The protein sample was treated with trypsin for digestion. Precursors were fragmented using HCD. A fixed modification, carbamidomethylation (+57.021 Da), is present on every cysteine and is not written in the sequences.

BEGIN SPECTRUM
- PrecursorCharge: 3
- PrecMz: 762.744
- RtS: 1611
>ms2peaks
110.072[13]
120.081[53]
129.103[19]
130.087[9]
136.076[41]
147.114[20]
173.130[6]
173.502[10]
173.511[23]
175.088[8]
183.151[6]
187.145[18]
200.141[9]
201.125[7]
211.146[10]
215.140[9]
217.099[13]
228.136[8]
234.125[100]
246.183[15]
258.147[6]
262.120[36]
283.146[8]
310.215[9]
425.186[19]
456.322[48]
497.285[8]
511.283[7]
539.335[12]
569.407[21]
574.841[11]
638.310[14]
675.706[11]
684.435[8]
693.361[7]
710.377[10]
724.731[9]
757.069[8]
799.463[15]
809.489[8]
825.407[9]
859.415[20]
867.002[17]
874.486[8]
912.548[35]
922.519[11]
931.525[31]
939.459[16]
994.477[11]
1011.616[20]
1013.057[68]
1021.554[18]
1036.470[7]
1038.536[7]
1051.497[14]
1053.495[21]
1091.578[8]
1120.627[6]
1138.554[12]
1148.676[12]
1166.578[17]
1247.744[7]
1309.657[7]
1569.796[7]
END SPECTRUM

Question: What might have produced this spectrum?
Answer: NFYEDEKLVHVIDDIPLVK (confident)

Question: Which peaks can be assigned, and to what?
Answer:
m/z 147.114: y(1) +K
m/z 246.183: y(2) +V
m/z 456.322: y(4) +PL
m/z 569.407: y(5) +I
m/z 684.435: y(6) +D
m/z 799.463: y(7) +D
m/z 912.548: y(8) +I
m/z 1011.616: y(9) +V
m/z 1148.676: y(10) +H
m/z 574.841: y(10)++
m/z 1247.744: y(11) +V
m/z 809.489: y(14)++ +EKL
m/z 867.002: y(15)++ +D
m/z 931.525: y(16)++ +E
m/z 1013.057: y(17)++ +Y
m/z 675.706: y(17)+++
m/z 724.731: y(18)+++ +F
m/z 262.120: b(2) +NF
m/z 425.186: b(3) +Y
m/z 1138.554: b(9)
m/z 638.310: b(10)++ +H
m/z 859.415: b(14)++
m/z 129.103: y(1)-H2O
m/z 130.087: y(1)-NH3
m/z 922.519: y(16)-H2O++
m/z 234.125: a(2)
m/z 757.069: precursor-NH3+++
m/z 183.151: int. IP-CO
m/z 211.146: int. IP
m/z 258.147: int. EK
m/z 310.215: int. PLV
m/z 110.072: imm H
m/z 120.081: imm F
m/z 136.076: imm Y